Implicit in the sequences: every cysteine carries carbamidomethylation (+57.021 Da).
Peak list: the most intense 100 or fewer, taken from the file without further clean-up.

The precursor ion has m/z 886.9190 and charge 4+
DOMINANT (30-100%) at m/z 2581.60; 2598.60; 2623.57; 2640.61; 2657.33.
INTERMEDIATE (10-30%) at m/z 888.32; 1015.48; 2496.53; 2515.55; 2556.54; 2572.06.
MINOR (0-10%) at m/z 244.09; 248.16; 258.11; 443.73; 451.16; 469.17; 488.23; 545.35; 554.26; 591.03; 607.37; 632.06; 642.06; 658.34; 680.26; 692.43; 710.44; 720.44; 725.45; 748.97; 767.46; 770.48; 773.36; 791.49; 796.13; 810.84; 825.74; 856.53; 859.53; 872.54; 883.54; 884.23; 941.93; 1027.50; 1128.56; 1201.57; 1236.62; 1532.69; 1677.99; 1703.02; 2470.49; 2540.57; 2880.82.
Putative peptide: GGAGENLENTMAAFQHAVTIGTDMLELDCHITK (prob. 0.90)
Mods: only the fixed ones; Molecular formula: C149H238N42O52S3; Calculated mass: 3543.6432 Da; Error: +1.0 ppm; Intensity explained: 7%; Cleavages seen: 8 of 32; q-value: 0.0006; Protein: Lysophospholipase D GDPD1 (Gdpd1, Q0VGK4); Location: 47-79; Taxon: Rattus norvegicus; Observed mass: 3543.647 Da
Fragment matches: y2 at 248.16, y7^2+ at 443.73, b6-NH3 at 469.17, y5 at 658.34, y6 at 773.36, b19-NH3^2+ at 941.93, y8 at 1015.48, y18^2+ at 1027.50, y9 at 1128.56, y13 at 1532.69

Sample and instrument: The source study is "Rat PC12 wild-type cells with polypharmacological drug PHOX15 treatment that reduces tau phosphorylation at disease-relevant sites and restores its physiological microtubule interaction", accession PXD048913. Derived from Rattus norvegicus. The protease used was trypsin. Recorded on Q Exactive.